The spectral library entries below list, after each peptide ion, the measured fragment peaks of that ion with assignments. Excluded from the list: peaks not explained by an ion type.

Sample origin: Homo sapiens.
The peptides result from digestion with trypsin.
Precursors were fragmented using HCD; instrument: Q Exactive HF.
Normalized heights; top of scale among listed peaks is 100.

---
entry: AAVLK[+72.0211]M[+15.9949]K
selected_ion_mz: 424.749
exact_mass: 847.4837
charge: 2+
x: [242.15, 294.15, 430.26, 494.26, 543.35, 607.35, 642.42, 706.41]
h: [38, 73, 79, 93, 60, 100, 43, 43]
label: ["b3", "y2", "y3-CH4SO", "y3", "y4-CH4SO", "y4", "y5-CH4SO", "y5"]
Chance of being right: 90%